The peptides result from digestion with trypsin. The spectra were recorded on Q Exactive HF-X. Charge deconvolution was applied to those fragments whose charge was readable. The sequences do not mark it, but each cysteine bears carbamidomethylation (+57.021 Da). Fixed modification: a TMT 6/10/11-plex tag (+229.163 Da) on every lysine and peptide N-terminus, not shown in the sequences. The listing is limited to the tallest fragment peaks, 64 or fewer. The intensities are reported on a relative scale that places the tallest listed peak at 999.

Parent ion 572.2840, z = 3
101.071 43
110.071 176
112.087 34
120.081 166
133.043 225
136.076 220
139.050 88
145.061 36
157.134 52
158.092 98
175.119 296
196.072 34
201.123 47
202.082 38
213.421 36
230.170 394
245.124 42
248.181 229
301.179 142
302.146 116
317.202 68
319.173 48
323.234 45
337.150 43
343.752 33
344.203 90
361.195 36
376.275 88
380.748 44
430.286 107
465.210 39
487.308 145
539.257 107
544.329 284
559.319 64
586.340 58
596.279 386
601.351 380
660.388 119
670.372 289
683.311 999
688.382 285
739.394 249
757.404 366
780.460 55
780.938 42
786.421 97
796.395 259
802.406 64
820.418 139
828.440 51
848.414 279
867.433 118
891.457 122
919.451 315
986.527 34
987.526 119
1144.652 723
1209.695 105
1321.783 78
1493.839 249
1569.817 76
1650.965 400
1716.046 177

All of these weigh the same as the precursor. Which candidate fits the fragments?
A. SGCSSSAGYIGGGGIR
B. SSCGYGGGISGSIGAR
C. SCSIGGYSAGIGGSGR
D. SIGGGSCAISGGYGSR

Candidate D.

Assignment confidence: very strong
Peaks accounted for: 683.311 y7, 230.170 whole tag, 596.279 y6, 601.351 b5, 919.451 b8, 175.119 y1, 670.372 b6-H2O, 688.382 b6, 544.329 b4, 848.414 b7, 796.395 y8, 133.043 immonium C(cam), 136.076 immonium Y, 487.308 b3, 820.418 a7, 891.457 a8, 660.388 a6, 867.433 y9, 302.146 y3-NH3, 430.286 b2, 539.257 y5, 158.092 y1-NH3, 317.202 b1, 319.173 y3, 201.123 int(IS), 245.124 y2-NH3, 465.210 y4-NH3, 202.082 int(GGS), 145.061 int(GS), 112.087 immonium R-NH3